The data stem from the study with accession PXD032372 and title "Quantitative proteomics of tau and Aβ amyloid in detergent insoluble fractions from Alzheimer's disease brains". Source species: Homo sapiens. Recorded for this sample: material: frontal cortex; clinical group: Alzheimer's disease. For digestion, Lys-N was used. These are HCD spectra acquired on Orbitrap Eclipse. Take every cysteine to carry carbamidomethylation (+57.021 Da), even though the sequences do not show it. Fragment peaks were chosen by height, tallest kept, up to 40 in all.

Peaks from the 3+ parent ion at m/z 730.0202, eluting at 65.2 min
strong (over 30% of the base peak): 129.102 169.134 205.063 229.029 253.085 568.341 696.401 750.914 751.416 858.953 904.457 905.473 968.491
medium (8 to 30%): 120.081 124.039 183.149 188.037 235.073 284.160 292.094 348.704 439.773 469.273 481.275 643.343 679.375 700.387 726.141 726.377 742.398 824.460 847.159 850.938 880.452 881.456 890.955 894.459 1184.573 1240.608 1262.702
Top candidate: KSPVGVQPILNEHTFCAGM(ox)S
Assignment confidence: 0.90
Formula: C94H150N26O30S2
Precursor mass error: -3.0 ppm
Intensity explained: 55%
From protein: Haptoglobin (HP, P00738)
Location: 325-344
Organism: Homo sapiens
Order taken from the database: K1-G5, P8-E12, F15-C16, A17-G18, M19-S20
Labelled peaks:
120.081 imm(F)
205.063 int GM(ox)
235.073 y2-H2O
253.085 y2
284.160 int SPV
292.094 y3-H2O
348.704 b7++
469.273 b5
481.275 int PVGVQ
568.341 b6
679.375 b7-NH3
696.401 b7
700.387 b13++
742.398 b14-NH3++
750.914 b14++
751.416 b14++ iso1
904.457 b16++
968.491 b18++
1262.702 b12